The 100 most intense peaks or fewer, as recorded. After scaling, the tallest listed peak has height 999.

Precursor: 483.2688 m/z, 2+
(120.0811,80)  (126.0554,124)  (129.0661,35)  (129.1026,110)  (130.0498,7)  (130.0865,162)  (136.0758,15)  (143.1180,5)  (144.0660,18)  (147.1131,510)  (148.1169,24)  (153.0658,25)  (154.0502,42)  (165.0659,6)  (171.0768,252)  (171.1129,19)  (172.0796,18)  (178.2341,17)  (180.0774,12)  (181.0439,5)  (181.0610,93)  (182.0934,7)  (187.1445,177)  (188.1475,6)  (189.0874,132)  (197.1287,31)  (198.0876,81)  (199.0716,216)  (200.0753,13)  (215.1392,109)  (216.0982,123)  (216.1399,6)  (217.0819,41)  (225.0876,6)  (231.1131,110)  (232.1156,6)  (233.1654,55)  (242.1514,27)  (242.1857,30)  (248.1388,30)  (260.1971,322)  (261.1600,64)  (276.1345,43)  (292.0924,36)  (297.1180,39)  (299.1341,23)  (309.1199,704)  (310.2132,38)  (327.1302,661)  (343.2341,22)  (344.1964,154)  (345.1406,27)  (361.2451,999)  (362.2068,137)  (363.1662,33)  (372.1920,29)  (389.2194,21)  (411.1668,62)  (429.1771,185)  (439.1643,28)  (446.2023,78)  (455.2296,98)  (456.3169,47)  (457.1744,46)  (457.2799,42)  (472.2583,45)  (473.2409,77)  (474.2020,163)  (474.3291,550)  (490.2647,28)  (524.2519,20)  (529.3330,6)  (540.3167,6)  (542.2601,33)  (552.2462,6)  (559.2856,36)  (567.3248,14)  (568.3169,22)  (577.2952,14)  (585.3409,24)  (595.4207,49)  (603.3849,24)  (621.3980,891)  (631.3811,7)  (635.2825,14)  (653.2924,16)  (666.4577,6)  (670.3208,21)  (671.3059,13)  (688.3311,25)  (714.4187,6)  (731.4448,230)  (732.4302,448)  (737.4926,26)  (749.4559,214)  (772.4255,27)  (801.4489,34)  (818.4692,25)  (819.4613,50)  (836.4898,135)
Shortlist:
1. ESQFITIK, confident
PTMs: none
Formula: C44H72N10O14
Monoisotopic mass: 964.5229 Da
Mass error: +0.1 ppm
Explained intensity: 72%
Bond coverage: 7 of 7
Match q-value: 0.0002
Precursor neutral mass: 964.523 Da
Order not shown by the fragments: none
Peak identities: imm(F) = 120.0811 | y1-H2O = 129.1026 | y1-NH3 = 130.0865 | y1 = 147.1131 | y1 M+1 = 148.1169 | internal IT-CO = 187.1445 | internal IT-CO M+1 = 188.1475 | a2 = 189.0874 | internal IT-H2O = 197.1287 | internal SQ-H2O = 198.0876 | b2-H2O = 199.0716 | b2-H2O M+1 = 200.0753 | internal IT = 215.1392 | internal SQ = 216.0982 | internal IT M+1 = 216.1399 | b2 = 217.0819 | internal FI-CO = 233.1654 | y2-H2O = 242.1857 | internal QF-CO = 248.1388 | y2 = 260.1971 | internal FI = 261.1600 | internal QF = 276.1345 | b3-H2O = 327.1302 | y3-H2O = 343.2341 | internal FIT-H2O = 344.1964 | b3 = 345.1406 | y3 = 361.2451 | internal FIT = 362.2068 | internal SQF = 363.1662 | internal QFI = 389.2194 | y4-H2O = 456.3169 | b4-H2O = 474.2020 | y4 = 474.3291 | internal QFIT = 490.2647 | y5-H2O = 603.3849 | y5 = 621.3980 | b6-H2O = 688.3311 | y6-H2O = 731.4448 | y6-NH3 = 732.4302 | y6 = 749.4559 | y7-NH3 = 819.4613 | y7 = 836.4898

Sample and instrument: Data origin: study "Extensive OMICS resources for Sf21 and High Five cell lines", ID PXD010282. Species listed for the study: Spodoptera frugiperda and Trichoplusia ni. Recorded for this sample: strain: High Five; material: cells; extract: tryptic peptides, high pH reversed-phase prefractionated; method: MaxQuant Andromeda peak list, HCD FTMS. The peptides result from digestion with trypsin. Processing: isotope clusters collapsed and converted to charge 1; other peaks left as measured.